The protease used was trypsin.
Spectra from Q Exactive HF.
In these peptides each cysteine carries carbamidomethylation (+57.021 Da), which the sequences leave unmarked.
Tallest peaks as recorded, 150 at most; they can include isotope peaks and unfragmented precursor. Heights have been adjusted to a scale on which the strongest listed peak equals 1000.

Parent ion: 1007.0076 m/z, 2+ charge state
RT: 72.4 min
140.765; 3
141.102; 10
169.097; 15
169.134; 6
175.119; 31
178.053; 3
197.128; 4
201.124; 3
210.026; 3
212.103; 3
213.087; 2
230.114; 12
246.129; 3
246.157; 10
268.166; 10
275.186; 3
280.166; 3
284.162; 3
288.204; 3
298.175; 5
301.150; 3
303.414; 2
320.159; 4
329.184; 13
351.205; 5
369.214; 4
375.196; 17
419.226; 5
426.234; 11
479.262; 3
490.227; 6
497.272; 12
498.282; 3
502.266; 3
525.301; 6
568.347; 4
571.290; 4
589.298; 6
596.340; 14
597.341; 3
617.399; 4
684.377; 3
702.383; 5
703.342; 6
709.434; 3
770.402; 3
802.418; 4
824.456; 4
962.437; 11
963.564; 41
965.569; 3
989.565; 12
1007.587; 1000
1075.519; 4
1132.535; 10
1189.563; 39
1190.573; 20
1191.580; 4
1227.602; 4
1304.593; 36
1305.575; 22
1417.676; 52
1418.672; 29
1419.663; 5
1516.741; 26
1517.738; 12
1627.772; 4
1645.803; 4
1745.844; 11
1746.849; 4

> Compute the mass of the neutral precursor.
2012.001 Da, which is the difference m/z − 1.00728 multiplied by 2.

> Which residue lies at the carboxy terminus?
Arginine, written R.

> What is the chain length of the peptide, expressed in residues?
19 amino acid residues.

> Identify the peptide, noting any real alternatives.
APVTQVLDGGLCVNVDEAR
How sure: 99%
Other possibilities: none

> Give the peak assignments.
141.102  a2
169.097  b2
169.134  PV-CO internal
175.119  y1
197.128  PV internal
201.124  VT internal
212.103  TQ-H2O internal
230.114  TQ internal
246.157  y2
268.166  b3
280.166  PVT-H2O internal
298.175  PVT internal
329.184  VTQ internal
351.205  b4-H2O
369.214  b4
375.196  y3
426.234  PVTQ internal
479.262  b5-H2O
490.227  y4
497.272  b5
525.301  PVTQV internal
568.347  a6
571.290  y5-H2O
589.298  y5
596.340  b6
597.341  b6 M+1
703.342  y6
709.434  b7
824.456  b8
962.437  y8
1075.519  y9
1132.535  y10
1189.563  y11
1190.573  y11 M+1
1191.580  y11 M+2
1304.593  y12
1417.676  y13
1418.672  y13 M+1
1516.741  y14
1517.738  y14 M+1
1627.772  y15-NH3
1745.844  y16
1746.849  y16 M+1

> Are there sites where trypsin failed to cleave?
No missed cleavages.